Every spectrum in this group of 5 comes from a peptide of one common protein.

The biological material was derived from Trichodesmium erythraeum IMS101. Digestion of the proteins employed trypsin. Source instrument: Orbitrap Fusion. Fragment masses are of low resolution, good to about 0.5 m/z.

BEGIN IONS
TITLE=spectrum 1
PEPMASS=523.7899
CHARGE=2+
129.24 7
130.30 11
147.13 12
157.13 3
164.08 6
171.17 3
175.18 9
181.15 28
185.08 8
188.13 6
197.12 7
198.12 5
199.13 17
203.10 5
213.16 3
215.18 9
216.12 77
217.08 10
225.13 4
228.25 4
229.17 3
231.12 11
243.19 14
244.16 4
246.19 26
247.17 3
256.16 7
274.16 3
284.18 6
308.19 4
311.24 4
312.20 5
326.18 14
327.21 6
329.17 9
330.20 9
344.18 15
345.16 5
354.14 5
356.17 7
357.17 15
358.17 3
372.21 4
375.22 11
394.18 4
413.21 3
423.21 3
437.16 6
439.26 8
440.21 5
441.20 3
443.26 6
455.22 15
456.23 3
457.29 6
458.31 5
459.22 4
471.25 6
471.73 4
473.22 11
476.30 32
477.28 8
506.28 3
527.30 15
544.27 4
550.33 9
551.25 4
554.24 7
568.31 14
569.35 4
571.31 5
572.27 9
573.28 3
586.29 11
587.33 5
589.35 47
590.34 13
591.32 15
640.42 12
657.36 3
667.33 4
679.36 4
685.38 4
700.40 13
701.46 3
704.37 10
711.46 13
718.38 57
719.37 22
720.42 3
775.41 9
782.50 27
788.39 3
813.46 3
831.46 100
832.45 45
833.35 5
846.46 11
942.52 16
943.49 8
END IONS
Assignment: SQLELTEVK (confidence 0.99)
Ion assignments:
  831.46 y7+
  216.12 b2+
  718.38 y6+
  589.35 y5+
  832.45 y7+ M+1
  476.30 y4+
  246.19 y2+
  719.37 y6+ M+1
  199.13 b2-NH3+
  942.52 y8-NH3+
  590.34 y5+ M+1
  700.40 y6-H2O+
  147.13 y1+
  375.22 y3+
  329.17 b3+
  943.49 y8-NH3+ M+1
  477.28 y4+ M+1
  554.24 b5-NH3+
  188.13 a2+
  312.20 b3-NH3+
  311.24 b3-H2O+
  813.46 y7-H2O+

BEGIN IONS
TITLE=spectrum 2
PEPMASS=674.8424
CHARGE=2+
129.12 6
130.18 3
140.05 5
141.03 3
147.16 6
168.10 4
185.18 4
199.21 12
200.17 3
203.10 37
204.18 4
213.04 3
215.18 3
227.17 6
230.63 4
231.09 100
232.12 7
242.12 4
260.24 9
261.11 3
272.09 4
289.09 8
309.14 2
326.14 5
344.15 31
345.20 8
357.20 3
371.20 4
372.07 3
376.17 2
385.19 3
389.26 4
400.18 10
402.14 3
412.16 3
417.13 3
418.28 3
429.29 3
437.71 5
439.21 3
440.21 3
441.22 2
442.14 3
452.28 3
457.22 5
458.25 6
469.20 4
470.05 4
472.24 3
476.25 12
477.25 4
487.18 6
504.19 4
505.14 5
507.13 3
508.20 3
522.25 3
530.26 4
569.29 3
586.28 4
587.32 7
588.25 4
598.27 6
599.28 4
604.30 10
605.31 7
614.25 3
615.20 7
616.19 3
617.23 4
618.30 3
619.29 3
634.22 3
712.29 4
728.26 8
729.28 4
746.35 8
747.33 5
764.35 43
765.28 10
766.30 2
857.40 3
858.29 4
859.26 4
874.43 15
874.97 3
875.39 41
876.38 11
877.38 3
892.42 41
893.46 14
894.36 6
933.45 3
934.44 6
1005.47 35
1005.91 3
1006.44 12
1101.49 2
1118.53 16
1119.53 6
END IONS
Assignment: TELIQC(cam)QSELK (confidence 0.99)
Ion assignments:
  231.09 b2+
  764.35 y6+
  892.42 y7+
  875.39 y7-NH3+
  203.10 a2+
  1005.47 y8+
  344.15 b3+
  1118.53 y9+
  874.43 y7-H2O+
  893.46 y7+ M+1
  476.25 y4+
  876.38 y7-NH3+ M+1
  604.30 y5+
  765.28 y6+ M+1
  260.24 y2+
  746.35 y6-H2O+
  728.26 b6-NH3+
  587.32 y5-NH3+
  1119.53 y9+ M+1
  147.16 y1+
  129.12 y1-H2O+
  458.25 y4-H2O+
  457.22 b4+
  326.14 b3-H2O+
  477.25 y4+ M+1
  242.12 y2-H2O+
  389.26 y3+
  586.28 y5-H2O+
  371.20 y3-H2O+
  729.28 b6-NH3+ M+1
  588.25 y5-NH3+ M+1
  439.21 b4-H2O+
  429.29 a4+
  213.04 b2-H2O+

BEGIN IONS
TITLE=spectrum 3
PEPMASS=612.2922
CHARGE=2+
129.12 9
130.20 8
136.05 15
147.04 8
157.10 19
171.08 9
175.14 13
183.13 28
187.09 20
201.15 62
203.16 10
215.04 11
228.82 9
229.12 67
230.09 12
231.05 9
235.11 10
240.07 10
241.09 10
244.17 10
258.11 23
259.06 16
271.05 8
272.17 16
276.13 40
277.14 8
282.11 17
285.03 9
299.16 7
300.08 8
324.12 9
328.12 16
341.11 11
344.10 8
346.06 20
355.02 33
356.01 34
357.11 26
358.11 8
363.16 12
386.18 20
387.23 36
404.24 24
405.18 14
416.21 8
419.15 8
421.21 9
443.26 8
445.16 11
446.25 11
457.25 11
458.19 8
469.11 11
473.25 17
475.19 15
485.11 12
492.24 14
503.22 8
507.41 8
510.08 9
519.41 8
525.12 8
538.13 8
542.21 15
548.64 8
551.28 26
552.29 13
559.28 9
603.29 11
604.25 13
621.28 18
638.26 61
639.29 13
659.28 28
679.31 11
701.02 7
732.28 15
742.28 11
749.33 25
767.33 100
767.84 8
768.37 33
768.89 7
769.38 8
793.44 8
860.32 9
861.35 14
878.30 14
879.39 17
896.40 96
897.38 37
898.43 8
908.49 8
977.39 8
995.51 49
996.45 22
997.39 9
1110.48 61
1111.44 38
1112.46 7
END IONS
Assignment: IDVEESFQEK (confidence 0.99)
Ion assignments:
  767.33 y6+
  896.40 y7+
  229.12 b2+
  201.15 a2+
  1110.48 y9+
  638.26 y5+
  995.51 y8+
  276.13 y2+
  1111.44 y9+ M+1
  897.38 y7+ M+1
  387.23 y3-NH3+
  551.28 y4+
  749.33 y6-H2O+
  404.24 y3+
  258.11 y2-H2O+
  996.45 y8+ M+1
  386.18 y3-H2O+
  621.28 y5-NH3+
  879.39 y7-NH3+
  328.12 b3+
  639.29 y5+ M+1
  603.29 p-H2O++
  457.25 b4+
  129.12 y1-H2O+
  147.04 y1+
  977.39 y8-H2O+

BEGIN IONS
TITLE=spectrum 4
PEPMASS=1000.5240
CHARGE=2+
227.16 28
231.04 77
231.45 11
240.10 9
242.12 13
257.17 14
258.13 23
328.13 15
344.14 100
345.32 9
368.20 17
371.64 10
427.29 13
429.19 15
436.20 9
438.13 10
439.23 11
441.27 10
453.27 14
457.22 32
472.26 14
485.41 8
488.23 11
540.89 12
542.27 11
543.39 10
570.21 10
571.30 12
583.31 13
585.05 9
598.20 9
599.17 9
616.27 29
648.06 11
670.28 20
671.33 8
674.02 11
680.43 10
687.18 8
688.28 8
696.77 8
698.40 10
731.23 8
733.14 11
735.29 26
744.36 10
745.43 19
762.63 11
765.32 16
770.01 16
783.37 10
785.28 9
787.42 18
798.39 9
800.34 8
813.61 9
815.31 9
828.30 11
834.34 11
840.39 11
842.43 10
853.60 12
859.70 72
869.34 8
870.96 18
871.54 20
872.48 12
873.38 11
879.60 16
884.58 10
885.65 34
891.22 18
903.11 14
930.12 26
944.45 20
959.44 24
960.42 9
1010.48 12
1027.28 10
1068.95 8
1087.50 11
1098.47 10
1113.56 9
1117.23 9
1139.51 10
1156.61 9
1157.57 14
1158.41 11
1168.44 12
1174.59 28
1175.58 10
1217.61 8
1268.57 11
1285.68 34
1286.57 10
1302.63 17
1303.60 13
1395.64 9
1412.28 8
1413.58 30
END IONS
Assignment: TEILLQQSQSQQQNVQK (confidence 0.99)
Ion assignments:
  344.14 b3+
  231.04 b2+
  885.65 y15++
  457.22 b4+
  616.27 y5+
  1174.59 y10+
  959.44 y8+
  258.13 y2-NH3+
  1302.63 y11+
  429.19 a4+
  1303.60 y11+ M+1
  542.27 a5+
  1087.50 y9+
  488.23 y4+
  439.23 b4-H2O+
  744.36 y6+
  1175.58 y10+ M+1
  570.21 b5+
  680.43 b6-H2O+
  698.40 b6+
  960.42 y8+ M+1
  798.39 a7+

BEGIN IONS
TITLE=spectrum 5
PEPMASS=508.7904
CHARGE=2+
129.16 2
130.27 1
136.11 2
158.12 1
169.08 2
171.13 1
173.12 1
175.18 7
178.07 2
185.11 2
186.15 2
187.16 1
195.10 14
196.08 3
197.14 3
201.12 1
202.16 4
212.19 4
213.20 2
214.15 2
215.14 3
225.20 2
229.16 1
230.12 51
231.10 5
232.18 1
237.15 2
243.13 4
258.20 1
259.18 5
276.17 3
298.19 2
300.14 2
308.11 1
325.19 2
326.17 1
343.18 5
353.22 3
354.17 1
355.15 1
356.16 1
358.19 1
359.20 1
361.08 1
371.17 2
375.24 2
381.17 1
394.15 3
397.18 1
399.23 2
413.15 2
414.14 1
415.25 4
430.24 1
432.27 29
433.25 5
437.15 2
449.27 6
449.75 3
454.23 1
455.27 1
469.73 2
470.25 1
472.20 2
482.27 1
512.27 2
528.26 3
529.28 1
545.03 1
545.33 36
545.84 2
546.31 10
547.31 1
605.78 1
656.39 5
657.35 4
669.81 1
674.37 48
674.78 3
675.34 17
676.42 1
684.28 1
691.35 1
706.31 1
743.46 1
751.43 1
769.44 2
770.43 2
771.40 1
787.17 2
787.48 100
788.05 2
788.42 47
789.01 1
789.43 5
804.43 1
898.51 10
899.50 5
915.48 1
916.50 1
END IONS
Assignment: TQIELGVTR (confidence 0.99)
Ion assignments:
  787.48 y7+
  230.12 b2+
  674.37 y6+
  545.33 y5+
  432.27 y4+
  898.51 y8-NH3+
  175.18 y1+
  656.39 y6-H2O+
  433.25 y4+ M+1
  343.18 b3+
  259.18 y2-NH3+
  899.50 y8-NH3+ M+1
  415.25 y4-NH3+
  212.19 b2-H2O+
  202.16 a2+
  276.17 y2+
  528.26 y5-NH3+
  375.24 y3+
  325.19 b3-H2O+
  472.20 b4+

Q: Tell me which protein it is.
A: Chromosome segregation ATPase-like protein (Tery_1497, Q115P0).

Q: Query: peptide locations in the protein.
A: IDVEESFQEK (79-88), SQLELTEVK (304-312), TELIQCQSELK (484-494), TQIELGVTR (646-654), TEILLQQSQSQQQNVQK (1069-1085).

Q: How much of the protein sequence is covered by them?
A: 56 of 1209 residues covered (5%).